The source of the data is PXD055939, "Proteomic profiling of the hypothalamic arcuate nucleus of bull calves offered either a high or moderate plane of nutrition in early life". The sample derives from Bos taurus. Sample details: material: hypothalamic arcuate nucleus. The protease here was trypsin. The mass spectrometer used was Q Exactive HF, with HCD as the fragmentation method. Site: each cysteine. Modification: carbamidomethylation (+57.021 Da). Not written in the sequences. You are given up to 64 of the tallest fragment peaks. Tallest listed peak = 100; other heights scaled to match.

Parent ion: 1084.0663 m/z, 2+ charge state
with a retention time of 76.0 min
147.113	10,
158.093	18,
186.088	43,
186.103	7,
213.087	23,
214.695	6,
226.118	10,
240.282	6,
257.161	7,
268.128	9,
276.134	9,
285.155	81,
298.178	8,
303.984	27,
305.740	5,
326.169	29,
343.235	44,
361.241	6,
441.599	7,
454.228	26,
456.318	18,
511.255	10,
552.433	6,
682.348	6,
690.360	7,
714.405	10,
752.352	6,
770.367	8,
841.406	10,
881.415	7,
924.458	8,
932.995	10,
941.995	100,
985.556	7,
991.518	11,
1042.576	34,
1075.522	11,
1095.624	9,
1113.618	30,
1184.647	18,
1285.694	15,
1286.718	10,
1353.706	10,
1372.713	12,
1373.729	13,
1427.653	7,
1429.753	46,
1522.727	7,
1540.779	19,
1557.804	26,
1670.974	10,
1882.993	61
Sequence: NAVPDIQGSTAAGGTLEELPVK (confidence 99%)
Molecular formula: C93H155N25O34; Error: +0.6 ppm; Protein's organism: Bos taurus; Residues whose order the peaks leave open: N1-A2, P4-I6, G14-L16, P20-V21
Ions assigned:
147.113 y1+
343.235 y3+
456.318 y4+
714.405 y6+
985.556 y9+
1042.576 y10+
1113.618 y11+
1184.647 y12+
1285.694 y13+
1372.713 y14+
1429.753 y15+
1557.804 y16+
1882.993 y19+
941.995 y19++
991.518 y20++
186.088 b2+
285.155 b3+
1095.624 y11-H2O+
1540.779 y16-NH3+
932.995 y19-H2O++
268.128 b3-NH3+
158.093 a2+
257.161 a3+
213.087 internal PD
326.169 internal PDI
454.228 internal PDIQ
511.255 internal PDIQG